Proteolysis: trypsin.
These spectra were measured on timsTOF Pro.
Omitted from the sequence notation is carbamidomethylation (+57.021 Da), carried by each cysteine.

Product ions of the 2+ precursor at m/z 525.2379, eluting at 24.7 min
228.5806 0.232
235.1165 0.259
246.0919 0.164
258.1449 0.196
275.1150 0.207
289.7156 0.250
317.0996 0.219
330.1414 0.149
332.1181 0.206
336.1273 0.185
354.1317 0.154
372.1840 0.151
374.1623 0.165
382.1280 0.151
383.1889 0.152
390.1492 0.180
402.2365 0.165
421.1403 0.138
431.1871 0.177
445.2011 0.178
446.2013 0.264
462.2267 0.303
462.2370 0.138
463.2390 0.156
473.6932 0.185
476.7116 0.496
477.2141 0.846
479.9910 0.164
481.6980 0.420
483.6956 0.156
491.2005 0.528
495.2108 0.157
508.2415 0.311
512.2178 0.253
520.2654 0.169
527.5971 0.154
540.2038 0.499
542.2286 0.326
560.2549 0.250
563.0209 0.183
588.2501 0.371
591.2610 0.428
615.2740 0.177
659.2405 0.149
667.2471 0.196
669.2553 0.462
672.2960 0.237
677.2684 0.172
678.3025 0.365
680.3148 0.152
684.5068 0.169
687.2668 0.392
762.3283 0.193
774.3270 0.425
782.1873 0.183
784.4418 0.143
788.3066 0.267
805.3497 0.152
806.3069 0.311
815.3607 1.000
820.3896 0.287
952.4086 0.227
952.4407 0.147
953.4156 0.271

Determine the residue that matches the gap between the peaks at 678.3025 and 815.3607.
The interval measures 137.0582 and matches histidine (H), residue mass 137.0589.

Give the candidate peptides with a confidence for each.
PHHSEWEK
Posterior probability: 0.90
Runners-up: none close

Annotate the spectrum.
b2: 235.1165
y2-H2O: 258.1449
b3: 372.1840
y3-NH3: 445.2011
y3: 462.2370
y7++: 476.7116
internal HHSE: 491.2005
a5: 560.2549
b5: 588.2501
y5: 678.3025
b6: 774.3270
y6: 815.3607
y7: 952.4407

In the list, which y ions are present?
y3, y5, y6 and y7.

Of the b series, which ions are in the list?
b2, b3, b5 and b6.